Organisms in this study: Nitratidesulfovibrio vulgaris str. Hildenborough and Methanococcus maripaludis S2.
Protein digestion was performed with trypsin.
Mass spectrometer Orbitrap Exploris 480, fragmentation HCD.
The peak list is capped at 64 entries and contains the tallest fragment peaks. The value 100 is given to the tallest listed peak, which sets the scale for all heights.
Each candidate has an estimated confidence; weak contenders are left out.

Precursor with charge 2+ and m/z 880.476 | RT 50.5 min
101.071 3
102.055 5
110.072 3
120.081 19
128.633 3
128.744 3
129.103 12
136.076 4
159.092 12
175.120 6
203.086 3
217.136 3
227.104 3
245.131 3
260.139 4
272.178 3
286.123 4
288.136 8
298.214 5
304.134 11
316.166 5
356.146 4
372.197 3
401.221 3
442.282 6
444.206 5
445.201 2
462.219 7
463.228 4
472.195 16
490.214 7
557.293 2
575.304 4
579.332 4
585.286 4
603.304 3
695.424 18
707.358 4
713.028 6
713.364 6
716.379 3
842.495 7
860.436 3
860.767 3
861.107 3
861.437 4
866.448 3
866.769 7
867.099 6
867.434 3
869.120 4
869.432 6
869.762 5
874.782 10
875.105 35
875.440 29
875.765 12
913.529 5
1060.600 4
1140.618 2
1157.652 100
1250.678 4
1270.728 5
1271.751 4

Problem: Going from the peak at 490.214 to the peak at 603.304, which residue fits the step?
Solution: Here the gap is 113.090, a match for leucine or isoleucine (L/I) with its residue mass of 113.084.

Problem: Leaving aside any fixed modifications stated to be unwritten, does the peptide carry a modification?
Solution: Nope.

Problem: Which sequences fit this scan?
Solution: AMTWIPFAFPGVPAVR, probability 99%

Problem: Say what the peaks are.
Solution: 1157.652 (y(11)), 120.081 (imm(F)), 695.424 (y(7)), 159.092 (imm(W)), 304.134 (b(3)), 288.136 (TW internal), 842.495 (y(8)), 490.214 (b(4)), 462.219 (a(4)), 442.282 (y(4)), 175.120 (y(1)), 1270.728 (y(12)), 316.166 (PFA internal), 913.529 (y(9)), 585.286 (b(5)-H2O), 575.304 (a(5)), 286.123 (b(3)-H2O), 579.332 (y(11) 2+), 1060.600 (y(10)), 260.139 (TW-CO internal), 401.221 (TWI internal), 603.304 (b(5)), 217.136 (PF-CO internal), 245.131 (PF internal), 203.086 (b(2)), 1140.618 (y(11)-NH3)

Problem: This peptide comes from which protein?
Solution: Multicopper polyphenol oxidase (DVU_0365, Q72F50, Nitratidesulfovibrio vulgaris), residues 2 to 17.

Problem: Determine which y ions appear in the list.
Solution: y1, y4, y7, y8, y9, y10, y11 and y12.